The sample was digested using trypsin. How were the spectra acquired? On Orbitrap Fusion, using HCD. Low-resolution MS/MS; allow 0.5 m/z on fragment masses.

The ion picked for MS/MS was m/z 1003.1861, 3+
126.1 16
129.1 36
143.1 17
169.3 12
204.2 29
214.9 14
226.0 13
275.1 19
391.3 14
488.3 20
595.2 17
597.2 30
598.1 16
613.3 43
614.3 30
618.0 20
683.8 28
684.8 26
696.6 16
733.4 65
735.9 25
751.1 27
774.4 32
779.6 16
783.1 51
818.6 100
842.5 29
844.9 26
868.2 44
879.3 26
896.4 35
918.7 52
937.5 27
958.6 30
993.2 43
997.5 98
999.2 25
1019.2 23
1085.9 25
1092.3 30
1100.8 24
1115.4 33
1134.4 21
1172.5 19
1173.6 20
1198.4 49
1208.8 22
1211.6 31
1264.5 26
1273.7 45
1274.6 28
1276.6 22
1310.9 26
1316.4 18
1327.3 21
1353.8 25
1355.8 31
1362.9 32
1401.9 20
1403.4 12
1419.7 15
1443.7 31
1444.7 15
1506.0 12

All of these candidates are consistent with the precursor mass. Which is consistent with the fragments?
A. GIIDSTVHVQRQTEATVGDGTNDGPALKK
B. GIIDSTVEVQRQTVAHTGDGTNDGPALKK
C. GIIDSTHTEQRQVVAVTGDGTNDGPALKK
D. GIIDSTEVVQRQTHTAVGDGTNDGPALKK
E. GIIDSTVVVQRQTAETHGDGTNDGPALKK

Candidate C, GIIDSTHTEQRQVVAVTGDGTNDGPALKK. The number of matched b and y ions is 15 for A, 14 for B, 19 for C, 14 for D and 12 for E.

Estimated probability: 99%
Interpreted peaks:
ion	m/z
b15++	818.6
precursor-H2O+++	997.5
b13++	733.4
b17++	918.7
b14++	783.1
b23++	1198.4
y13	1273.7
b16++	868.2
y6	613.3
y1-H2O	129.1
y11	1115.4
y26++	1362.9
y15	1443.7
y23++	1211.6
y21++	1092.3
y8	842.5
y13 isotope	1274.6
b12++	683.8
b26++	1310.9
y26-H2O++	1353.8
y12	1172.5
y2	275.1
a2	143.1
y27++	1419.7
y15 isotope	1444.7